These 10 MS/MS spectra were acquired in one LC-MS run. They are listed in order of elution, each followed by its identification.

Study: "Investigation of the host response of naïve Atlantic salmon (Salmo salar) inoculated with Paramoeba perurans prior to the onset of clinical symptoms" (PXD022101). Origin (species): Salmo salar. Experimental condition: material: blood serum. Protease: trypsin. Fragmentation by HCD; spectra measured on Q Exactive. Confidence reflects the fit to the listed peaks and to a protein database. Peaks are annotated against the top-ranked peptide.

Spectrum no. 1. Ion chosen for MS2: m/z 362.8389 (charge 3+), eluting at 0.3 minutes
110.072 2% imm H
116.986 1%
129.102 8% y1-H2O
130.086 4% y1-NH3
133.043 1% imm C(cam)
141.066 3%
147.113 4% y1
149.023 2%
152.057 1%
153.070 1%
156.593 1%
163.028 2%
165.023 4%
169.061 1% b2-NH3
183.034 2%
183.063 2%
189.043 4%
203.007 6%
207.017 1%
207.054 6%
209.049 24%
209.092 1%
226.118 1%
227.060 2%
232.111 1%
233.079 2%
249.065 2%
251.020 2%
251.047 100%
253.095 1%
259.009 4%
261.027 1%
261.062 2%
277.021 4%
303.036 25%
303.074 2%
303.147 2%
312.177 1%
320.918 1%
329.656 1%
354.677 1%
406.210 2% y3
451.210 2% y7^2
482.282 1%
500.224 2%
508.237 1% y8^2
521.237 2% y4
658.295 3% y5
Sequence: ANKDHDC[Carbamidomethyl]VK - strong, 90%
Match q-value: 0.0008; Precursor neutral mass: 1085.495 Da

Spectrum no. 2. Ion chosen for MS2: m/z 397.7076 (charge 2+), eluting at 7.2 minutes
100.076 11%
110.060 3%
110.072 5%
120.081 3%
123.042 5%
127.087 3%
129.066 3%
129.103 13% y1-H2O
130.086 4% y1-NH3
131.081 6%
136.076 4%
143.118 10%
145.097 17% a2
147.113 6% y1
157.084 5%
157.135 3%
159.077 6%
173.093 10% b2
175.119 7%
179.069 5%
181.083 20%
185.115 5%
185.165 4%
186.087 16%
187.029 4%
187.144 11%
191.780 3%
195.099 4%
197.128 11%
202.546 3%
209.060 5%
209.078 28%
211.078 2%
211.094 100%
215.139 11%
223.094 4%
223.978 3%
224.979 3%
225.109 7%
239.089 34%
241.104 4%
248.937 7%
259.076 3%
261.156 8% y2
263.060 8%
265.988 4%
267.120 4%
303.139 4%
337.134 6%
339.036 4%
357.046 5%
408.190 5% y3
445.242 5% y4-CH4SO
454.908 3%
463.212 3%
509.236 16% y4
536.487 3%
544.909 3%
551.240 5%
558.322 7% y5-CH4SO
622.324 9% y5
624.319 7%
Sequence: ATLTM[Oxidation]NK - strong, 90%
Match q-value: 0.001; Precursor neutral mass: 793.401 Da

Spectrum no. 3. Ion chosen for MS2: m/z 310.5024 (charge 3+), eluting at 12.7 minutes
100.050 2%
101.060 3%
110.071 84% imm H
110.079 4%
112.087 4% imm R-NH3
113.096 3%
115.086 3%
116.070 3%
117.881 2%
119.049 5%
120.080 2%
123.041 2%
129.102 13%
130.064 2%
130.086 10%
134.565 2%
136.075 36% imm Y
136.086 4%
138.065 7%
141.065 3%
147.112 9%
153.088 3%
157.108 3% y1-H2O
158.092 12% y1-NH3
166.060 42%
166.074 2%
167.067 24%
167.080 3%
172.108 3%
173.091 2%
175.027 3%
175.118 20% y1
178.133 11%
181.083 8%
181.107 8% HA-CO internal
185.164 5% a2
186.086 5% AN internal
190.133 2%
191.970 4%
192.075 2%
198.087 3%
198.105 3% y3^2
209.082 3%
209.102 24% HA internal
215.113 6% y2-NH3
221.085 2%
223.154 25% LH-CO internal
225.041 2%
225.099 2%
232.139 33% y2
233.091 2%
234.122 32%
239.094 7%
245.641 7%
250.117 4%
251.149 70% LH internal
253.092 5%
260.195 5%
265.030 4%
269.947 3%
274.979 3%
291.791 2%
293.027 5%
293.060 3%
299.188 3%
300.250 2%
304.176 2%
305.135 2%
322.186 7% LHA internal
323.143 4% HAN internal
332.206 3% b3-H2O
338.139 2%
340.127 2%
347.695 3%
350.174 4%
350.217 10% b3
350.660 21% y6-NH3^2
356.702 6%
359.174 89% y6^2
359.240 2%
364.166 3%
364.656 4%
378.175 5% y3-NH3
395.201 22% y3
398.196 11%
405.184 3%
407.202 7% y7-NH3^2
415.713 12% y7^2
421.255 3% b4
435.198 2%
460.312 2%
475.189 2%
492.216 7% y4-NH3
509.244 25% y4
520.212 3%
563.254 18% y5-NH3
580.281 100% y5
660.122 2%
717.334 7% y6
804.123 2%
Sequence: VLHANYGR - very strong, 99%
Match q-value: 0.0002; Precursor neutral mass: 928.485 Da

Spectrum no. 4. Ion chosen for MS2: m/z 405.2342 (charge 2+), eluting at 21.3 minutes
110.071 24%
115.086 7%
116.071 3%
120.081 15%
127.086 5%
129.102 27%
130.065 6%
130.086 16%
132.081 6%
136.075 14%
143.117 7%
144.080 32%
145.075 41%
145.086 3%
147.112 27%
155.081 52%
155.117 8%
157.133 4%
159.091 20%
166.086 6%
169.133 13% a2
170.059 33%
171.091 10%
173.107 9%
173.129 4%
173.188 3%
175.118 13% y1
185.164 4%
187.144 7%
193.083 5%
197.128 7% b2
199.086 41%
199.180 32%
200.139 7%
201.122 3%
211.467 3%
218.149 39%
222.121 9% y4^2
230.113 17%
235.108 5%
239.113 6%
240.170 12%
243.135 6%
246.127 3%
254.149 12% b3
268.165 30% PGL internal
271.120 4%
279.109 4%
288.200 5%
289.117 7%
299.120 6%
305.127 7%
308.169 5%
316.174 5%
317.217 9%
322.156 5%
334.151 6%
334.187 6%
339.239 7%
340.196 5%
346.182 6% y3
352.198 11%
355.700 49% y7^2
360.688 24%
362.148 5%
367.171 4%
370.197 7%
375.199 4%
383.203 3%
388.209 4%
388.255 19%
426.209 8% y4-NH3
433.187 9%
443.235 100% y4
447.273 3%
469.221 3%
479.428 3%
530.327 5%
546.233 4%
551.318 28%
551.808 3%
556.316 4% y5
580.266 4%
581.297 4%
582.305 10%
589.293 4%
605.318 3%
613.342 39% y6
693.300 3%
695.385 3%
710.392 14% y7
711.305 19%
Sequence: VPGLPGNR - very strong, 99%
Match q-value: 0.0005; Precursor neutral mass: 808.454 Da

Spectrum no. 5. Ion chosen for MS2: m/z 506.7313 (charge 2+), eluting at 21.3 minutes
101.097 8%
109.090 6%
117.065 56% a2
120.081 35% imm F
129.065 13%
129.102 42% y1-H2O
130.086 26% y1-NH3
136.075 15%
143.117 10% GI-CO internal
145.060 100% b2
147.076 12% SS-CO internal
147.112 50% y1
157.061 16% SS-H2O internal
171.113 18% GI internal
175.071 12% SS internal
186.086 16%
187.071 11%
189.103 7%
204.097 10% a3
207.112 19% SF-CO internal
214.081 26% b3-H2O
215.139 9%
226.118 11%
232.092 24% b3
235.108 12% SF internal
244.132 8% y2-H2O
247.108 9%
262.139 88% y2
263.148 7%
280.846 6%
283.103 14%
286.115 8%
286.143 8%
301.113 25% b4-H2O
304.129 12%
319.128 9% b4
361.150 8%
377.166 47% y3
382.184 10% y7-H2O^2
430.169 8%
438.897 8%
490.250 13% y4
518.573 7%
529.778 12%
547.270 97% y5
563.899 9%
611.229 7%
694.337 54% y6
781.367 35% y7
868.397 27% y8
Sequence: SGSSFGIDDK - very strong, 99%
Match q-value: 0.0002; Precursor neutral mass: 1011.448 Da

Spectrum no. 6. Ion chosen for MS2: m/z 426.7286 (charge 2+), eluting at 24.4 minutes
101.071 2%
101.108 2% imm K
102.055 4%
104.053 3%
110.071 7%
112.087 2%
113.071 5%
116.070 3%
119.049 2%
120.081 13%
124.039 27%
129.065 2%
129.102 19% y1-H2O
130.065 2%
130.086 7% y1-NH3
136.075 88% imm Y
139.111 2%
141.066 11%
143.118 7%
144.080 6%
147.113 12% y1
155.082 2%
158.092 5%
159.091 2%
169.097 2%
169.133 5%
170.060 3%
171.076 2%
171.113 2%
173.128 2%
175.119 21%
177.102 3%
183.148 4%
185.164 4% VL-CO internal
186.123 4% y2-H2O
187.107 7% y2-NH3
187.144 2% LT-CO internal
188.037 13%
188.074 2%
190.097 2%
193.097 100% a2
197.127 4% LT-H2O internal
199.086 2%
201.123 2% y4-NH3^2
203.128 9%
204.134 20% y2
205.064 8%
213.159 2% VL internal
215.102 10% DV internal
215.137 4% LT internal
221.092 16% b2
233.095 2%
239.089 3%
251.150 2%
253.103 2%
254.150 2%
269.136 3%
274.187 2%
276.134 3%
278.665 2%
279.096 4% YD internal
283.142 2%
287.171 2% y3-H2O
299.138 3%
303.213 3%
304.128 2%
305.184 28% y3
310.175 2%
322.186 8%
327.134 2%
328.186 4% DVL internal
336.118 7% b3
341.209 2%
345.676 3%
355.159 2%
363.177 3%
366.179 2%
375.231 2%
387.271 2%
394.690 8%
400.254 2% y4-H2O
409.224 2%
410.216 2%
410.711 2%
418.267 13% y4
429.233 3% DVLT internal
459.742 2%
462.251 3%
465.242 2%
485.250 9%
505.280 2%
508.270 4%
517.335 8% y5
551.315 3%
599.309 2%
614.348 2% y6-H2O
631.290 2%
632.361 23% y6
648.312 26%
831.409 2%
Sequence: GYDVLTGK - very strong, 99%
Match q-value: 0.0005; Precursor neutral mass: 851.443 Da

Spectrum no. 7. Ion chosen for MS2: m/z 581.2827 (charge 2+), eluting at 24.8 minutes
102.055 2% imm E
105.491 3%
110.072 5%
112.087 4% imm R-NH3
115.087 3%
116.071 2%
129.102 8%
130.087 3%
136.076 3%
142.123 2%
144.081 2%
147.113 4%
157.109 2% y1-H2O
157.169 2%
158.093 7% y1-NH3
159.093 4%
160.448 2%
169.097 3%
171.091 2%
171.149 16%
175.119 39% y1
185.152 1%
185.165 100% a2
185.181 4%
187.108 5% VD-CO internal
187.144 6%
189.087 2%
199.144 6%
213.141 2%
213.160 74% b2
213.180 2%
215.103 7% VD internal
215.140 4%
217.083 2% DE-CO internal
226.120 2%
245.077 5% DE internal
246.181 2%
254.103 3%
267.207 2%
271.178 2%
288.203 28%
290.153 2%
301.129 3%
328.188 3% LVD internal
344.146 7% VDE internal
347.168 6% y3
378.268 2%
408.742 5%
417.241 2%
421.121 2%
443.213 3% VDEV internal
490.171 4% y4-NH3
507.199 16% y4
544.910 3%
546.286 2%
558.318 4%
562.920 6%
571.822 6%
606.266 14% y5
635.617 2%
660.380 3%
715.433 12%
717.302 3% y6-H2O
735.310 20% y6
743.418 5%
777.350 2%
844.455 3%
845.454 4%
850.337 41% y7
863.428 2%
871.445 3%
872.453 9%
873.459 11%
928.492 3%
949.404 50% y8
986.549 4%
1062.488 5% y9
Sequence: VLVDEVC[Carbamidomethyl]GDR - very strong, 99%
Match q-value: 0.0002; Precursor neutral mass: 1160.551 Da

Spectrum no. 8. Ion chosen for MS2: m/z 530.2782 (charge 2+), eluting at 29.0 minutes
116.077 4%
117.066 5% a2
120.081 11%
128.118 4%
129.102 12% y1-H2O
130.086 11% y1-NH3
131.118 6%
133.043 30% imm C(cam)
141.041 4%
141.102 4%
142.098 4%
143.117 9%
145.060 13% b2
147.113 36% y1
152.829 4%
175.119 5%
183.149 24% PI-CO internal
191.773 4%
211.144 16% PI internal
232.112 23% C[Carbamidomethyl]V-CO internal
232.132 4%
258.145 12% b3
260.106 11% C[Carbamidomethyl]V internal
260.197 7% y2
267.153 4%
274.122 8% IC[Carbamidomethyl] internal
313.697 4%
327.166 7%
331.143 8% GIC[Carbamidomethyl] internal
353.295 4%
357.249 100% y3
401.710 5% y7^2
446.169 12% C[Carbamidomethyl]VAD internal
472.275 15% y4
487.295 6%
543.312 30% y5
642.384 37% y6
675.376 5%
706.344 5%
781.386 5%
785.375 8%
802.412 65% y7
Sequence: SGIC[Carbamidomethyl]VADPIK - very strong, 99%
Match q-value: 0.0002; Precursor neutral mass: 1058.542 Da

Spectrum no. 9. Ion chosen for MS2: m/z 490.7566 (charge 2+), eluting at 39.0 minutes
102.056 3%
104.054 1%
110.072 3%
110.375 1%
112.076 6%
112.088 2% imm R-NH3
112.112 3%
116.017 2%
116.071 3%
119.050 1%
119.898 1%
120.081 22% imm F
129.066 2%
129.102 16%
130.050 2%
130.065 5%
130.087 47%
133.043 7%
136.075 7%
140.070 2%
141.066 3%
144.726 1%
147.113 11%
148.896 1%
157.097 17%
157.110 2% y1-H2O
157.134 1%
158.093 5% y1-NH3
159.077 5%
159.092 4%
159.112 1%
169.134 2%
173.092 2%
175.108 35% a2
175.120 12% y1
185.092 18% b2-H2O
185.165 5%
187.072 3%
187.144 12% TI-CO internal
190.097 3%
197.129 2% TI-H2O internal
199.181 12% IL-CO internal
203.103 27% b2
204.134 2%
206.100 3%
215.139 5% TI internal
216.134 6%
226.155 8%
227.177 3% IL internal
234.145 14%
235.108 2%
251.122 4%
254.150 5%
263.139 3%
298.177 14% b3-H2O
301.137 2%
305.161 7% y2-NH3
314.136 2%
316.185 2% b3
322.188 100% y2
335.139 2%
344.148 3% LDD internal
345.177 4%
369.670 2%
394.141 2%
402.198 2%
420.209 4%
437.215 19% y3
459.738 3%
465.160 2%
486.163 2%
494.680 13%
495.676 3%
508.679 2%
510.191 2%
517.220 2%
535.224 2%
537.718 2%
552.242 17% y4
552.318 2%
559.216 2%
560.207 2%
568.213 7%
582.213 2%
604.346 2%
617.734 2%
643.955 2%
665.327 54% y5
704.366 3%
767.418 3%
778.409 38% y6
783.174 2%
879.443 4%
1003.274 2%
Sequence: TTILDDFR - very strong, 99%
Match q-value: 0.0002; Precursor neutral mass: 979.499 Da

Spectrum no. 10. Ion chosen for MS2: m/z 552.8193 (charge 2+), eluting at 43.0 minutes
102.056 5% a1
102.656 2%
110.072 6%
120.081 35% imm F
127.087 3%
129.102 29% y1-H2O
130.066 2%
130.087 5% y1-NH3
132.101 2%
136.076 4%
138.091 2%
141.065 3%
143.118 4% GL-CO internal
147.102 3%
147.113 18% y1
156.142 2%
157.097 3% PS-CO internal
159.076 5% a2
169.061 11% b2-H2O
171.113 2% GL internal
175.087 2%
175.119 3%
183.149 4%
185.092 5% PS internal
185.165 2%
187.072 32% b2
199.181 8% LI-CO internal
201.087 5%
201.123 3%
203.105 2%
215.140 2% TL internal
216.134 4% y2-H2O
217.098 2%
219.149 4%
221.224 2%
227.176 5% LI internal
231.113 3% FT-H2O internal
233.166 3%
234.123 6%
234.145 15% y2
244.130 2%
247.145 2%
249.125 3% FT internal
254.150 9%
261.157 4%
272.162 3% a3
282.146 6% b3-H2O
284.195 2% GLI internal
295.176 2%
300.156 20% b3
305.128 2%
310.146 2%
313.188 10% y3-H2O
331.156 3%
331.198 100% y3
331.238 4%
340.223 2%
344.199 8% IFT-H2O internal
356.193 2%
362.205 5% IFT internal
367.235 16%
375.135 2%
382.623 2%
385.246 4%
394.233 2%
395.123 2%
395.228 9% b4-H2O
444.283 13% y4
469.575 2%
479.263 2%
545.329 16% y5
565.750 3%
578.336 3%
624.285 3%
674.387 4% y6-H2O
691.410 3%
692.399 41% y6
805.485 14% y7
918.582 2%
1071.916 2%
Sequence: EGLIFTLPSK - very strong, 99%
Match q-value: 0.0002; Precursor neutral mass: 1103.624 Da